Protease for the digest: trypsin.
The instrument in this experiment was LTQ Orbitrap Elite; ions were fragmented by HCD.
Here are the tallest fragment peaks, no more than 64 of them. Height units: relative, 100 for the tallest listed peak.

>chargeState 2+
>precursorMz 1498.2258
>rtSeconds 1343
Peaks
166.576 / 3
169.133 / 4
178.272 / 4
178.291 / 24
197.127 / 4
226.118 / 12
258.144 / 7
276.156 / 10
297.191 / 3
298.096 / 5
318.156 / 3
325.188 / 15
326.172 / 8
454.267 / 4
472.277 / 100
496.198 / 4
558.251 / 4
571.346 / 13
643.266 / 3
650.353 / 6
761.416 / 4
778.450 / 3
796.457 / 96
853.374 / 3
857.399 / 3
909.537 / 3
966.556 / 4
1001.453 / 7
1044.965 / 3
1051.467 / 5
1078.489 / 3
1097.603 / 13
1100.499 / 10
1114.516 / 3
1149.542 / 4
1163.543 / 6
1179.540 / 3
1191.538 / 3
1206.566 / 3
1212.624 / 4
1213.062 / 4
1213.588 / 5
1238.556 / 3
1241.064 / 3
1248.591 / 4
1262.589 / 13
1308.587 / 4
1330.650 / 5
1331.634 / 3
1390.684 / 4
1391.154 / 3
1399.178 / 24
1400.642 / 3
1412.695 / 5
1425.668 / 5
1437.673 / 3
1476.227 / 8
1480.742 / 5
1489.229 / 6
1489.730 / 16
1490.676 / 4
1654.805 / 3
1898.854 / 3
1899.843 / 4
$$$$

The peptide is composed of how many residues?
The peptide has 27 residues.

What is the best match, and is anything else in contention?
1) TPHC(cam)FLTGHGAEKFAEDMGIPQVPVEK, probability 0.99

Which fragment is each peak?
472.28 y4 | 796.46 y7 | 1399.18 y25^2 | 1489.73 precursor-NH3^2 | 325.19 PQV internal | 1262.59 b23^2 | 571.35 y5 | 1097.60 y10 | 226.12 PQ internal | 1100.50 b20^2 | 276.16 y2 | 326.17 PVE internal | 258.14 y2-H2O | 1489.23 precursor-H2O^2 | 650.35 PQVPVE internal | 298.10 HC(cam) internal | 1051.47 b9 | 1330.65 y24^2 | 1412.70 y13 | 1899.84 b17+i | 1308.59 b12 | 197.13 VP internal | 966.56 y9 | 1213.06 b22^2 | 558.25 HC(cam)FL internal | 454.27 y4-H2O | 1212.62 y11 | 496.20 b4 | 169.13 VP-CO internal | 1898.85 b17 | 643.27 b5 | 857.40 b7 | 778.45 y7-H2O | 909.54 y8 | 1179.54 b11 | 318.16 b3-H2O

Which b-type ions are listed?
b4, b5, b7, b9, b11, b12, b17, b20, b22 and b23.